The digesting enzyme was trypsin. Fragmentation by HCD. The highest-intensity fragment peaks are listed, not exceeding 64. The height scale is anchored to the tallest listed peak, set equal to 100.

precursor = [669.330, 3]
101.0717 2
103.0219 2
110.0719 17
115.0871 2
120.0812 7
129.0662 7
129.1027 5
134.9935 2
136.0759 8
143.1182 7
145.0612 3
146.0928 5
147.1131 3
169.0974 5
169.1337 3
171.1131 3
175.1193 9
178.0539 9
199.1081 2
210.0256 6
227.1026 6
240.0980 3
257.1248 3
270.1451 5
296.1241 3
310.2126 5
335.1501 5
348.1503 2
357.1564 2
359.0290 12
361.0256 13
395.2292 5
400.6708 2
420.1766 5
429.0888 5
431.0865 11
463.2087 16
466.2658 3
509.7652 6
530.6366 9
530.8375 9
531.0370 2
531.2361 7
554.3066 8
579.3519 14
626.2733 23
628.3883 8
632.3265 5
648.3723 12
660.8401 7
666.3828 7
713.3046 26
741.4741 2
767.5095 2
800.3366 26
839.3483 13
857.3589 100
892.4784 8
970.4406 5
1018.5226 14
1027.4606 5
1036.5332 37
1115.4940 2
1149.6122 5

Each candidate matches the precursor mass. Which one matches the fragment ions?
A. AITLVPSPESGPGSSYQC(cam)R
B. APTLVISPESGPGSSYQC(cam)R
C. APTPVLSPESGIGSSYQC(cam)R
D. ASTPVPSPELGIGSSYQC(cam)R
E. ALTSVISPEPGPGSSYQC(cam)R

Answer: C, APTPVLSPESGIGSSYQC(cam)R. The b and y ion matches total 10 for A, 12 for B, 19 for C, 13 for D and 10 for E.

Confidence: confident
Peak labels: y7+ = 857.36, b11+ = 1036.53, y6+ = 800.34, y5+ = 713.30, y4+ = 626.27, y3+ = 463.21, b11-H2O+ = 1018.52, b6+ = 579.35, y7-H2O+ = 839.35, b7-H2O+ = 648.37, y1+ = 175.12, b9+ = 892.48, Imm-Y = 136.08, GI-CO internal = 143.12, b7+ = 666.38, PE internal = 227.10, y8+ = 970.44, b2+ = 169.10, y2+ = 335.15, b3+ = 270.15, PVL internal = 310.21, y9+ = 1027.46, b12+ = 1149.61, PTPV internal = 395.23, y7-H2O++ = 420.18, b5+ = 466.27, GI internal = 171.11, SG internal = 145.06, y5-H2O++ = 348.15, y6++ = 400.67, y5++ = 357.16, Imm-Q = 101.07, PT internal = 199.11